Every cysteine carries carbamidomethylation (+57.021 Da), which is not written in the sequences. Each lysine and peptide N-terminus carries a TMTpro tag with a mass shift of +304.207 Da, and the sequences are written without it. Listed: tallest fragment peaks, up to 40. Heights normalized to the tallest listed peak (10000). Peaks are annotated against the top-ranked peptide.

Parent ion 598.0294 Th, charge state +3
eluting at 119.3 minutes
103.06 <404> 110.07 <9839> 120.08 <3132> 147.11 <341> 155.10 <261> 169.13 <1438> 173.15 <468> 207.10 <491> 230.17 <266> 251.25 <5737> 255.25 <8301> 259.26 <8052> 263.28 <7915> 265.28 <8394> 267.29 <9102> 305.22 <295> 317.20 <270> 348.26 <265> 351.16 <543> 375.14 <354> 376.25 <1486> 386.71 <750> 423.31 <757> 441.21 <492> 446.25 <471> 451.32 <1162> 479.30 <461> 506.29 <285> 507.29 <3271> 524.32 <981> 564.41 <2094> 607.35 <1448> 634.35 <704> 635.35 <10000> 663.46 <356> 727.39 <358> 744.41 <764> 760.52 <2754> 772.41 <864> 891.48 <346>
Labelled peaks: [(110.07, "imm H"), (120.08, "imm F"), (348.26, "a1"), (376.25, "b1"), (386.71, "b4^2"), (451.32, "y1"), (479.30, "a2"), (507.29, "b2"), (564.41, "y2"), (607.35, "a3"), (635.35, "b3"), (663.46, "y3"), (744.41, "a4"), (760.52, "y4"), (772.41, "b4")]
Rank 1: AMQHFLPVLK (secure)
Modified residues: only the fixed ones | Formula: C72[13C]14H140N16[15N]4O18S | Share of listed intensity explained: 40% | Bond coverage: 8 of 9 | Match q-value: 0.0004 | Specificity: one end was not made by the enzyme

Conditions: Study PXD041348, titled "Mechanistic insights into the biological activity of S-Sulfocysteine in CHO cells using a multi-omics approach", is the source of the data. Organism: Cricetulus griseus. Sample conditions: run type: fraction series; strain: CHO-K1 GS; material: cells; extract: tryptic peptides, high pH reversed-phase fraction; fraction: fraction 4. Protease used: trypsin. Instrument | timsTOF Pro.